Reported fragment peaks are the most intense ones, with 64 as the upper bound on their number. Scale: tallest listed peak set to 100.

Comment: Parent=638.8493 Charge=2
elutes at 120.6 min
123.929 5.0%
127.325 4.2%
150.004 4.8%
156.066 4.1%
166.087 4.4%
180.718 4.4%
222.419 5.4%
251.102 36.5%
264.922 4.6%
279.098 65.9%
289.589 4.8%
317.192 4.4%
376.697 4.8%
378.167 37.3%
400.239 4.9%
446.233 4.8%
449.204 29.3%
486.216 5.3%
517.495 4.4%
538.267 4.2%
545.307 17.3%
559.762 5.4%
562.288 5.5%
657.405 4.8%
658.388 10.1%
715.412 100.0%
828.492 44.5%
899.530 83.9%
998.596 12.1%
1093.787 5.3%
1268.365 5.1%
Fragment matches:
317.192 → y3
446.233 → y4
545.307 → y5
658.388 → y6
715.412 → y7
828.492 → y8
899.530 → y9
998.596 → y10
279.098 → b2
378.167 → b3
449.204 → b4
562.288 → b5
251.102 → a2
Suggested sequence: DYVALGLVEAAR
Est. probability: 99%
Modified residues: none
Molecular formula: C57H93N15O18
Theoretical neutral mass: 1275.6823 Da
Error: +1.4 ppm
Explained intensity: 84%
Cleavages seen: 8 of 11
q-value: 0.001
Protein match: Succinate--CoA ligase [ADP-forming] subunit beta, mitochondrial (LSC2, P53312)
Organism: Saccharomyces cerevisiae
Order not fixed by the main ion series: D1-Y2, A10-R12

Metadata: organism=Saccharomyces cerevisiae. The study maps lysine succinylation of proteins in purified mitochondria of Saccharomyces cerevisiae. Mitoplasts from wild type and an LSC1 deletion strain (succinyl-CoA ligase subunit) were analysed in biological triplicates, with anti-succinyllysine enrichment and a protein background aliquot. Experimental condition: material: mitochondria (mitoplasts); genotype: wild type; extract: anti-succinyllysine enrichment. Protein digestion was performed with trypsin. These are HCD spectra acquired on LTQ Orbitrap Elite.